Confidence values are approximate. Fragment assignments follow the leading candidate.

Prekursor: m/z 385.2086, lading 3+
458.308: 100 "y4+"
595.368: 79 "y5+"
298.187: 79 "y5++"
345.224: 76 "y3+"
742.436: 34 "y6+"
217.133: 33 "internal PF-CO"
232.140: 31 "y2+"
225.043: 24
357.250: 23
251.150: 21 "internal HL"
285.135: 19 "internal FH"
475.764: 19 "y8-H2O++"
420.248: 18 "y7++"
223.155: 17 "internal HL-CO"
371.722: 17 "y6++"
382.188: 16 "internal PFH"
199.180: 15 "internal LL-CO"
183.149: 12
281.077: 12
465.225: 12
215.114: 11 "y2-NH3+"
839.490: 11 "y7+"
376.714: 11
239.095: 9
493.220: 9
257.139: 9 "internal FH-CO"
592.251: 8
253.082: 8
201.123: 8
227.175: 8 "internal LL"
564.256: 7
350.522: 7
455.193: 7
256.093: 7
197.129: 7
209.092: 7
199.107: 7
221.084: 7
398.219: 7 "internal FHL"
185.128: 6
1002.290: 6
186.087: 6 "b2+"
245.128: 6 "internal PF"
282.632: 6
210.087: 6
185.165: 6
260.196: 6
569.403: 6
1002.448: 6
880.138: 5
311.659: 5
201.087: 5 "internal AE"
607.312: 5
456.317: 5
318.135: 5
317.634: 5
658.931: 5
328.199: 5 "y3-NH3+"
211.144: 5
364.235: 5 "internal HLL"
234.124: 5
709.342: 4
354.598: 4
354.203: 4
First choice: NAEPFHLLGR
Confidence in the match: secure
Alternative assignments: none close
Chemical formula: C52H80N16O14 | Precursor mass error: -0.0 ppm | Intensity explained: 68% | Backbone bonds with an ion: 7 of 9 | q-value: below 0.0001 | Protein match: TPR domain protein (CT1998, Q8KB00) | Residues: 567-576 | Organism: Chlorobaculum tepidum | Precursor neutral mass: 1152.604 Da

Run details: The sample originates from Chlorobaculum tepidum TLS. Proteolytic enzyme: trypsin. The data were collected using HCD fragmentation.